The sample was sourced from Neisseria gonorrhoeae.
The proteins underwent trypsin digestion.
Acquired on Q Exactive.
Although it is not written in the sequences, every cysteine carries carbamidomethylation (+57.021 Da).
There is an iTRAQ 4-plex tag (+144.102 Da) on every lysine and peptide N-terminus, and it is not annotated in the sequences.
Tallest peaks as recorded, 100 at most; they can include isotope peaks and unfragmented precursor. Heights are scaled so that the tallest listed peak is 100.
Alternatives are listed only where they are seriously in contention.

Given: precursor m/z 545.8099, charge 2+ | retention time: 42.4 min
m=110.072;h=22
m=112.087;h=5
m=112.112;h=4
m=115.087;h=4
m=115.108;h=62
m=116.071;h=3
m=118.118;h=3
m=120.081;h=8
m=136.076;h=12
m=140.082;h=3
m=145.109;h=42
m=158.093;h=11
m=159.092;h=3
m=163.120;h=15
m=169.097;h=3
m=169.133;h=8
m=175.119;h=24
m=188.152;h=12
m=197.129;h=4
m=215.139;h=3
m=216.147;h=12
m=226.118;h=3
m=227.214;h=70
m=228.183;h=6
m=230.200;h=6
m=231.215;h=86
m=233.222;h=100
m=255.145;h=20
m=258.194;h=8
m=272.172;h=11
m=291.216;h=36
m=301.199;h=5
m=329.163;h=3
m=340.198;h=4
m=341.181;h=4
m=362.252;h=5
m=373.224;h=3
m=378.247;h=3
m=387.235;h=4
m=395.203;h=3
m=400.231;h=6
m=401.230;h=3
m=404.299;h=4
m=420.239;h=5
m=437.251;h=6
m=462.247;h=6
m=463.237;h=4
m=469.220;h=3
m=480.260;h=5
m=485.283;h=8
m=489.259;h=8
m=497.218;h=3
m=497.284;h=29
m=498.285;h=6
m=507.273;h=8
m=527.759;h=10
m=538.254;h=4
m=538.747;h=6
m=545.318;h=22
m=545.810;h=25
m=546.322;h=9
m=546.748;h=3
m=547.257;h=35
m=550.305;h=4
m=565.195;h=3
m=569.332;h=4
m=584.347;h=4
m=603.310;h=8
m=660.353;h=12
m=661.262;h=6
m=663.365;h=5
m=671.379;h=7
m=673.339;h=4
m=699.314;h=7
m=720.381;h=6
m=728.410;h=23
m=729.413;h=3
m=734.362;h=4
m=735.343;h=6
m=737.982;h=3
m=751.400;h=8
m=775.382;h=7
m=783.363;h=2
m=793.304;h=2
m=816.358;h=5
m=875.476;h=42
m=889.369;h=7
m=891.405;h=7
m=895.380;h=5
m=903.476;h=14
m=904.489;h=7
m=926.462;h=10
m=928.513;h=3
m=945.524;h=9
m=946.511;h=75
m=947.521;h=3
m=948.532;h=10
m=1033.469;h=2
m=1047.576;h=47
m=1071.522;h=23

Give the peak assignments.
ion	m/z
Imm-R-NH3	112.087
tag reporter	115.108
Imm-F	120.081
tag ion	145.109
y1-NH3	158.093
y1	175.119
a1	188.152
b1	216.147
y2-NH3	255.145
y2	272.172
b3	420.239
y5	485.283
b4-H2O	489.259
b4	507.273
precursor^2	545.810
y6	584.347
b6	663.365
y7	671.379
b7	720.381
y8	728.410
y8+i	729.413
y9	875.476

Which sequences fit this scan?
AFGSVGGVPR - almost certain, 99%